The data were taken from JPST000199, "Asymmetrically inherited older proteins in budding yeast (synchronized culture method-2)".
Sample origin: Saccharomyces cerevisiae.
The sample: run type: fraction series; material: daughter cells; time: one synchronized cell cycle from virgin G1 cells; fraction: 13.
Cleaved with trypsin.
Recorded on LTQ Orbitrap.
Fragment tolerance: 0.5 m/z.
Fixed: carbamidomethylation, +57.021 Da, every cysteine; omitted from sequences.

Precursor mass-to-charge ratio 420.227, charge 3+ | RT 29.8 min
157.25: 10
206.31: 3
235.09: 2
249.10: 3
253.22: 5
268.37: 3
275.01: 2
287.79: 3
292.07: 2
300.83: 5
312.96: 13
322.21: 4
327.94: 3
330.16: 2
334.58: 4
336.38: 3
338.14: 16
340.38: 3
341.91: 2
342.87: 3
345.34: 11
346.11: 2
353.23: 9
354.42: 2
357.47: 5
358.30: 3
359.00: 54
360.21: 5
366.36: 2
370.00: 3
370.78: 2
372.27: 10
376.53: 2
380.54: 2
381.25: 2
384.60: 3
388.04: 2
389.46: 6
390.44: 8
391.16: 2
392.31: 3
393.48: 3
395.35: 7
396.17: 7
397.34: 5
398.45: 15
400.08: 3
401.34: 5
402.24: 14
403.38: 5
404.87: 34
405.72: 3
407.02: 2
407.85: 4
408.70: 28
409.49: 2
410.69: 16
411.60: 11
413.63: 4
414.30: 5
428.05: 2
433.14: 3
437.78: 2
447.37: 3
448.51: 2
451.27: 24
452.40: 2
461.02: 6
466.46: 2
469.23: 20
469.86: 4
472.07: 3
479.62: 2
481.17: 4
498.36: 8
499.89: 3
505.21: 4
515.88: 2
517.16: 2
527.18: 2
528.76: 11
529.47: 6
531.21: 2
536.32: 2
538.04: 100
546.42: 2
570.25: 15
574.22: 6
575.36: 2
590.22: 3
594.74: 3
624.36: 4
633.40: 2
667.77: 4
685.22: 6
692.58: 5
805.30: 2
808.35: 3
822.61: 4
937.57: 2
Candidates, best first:
  AIHDHDLIYR(+6.02) [firm]
Molecular formula: C50[13C]6H85N17O16 | Matched intensity: 34% | Bond coverage: 4 of 9 | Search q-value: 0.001 | Species: Saccharomyces cerevisiae | Precursor neutral mass: 1257.659 Da | Residues the ladder does not order: A1-I2, D4-H5, L7-R10
Interpreted peaks:
570.25  y4
937.57  y7
469.23  y7^2
538.04  y8^2
359.00  y8^3
322.21  b3
574.22  b5
345.34  b6^2
528.76  y8-18^2
157.25  a2
575.36  b5 iso1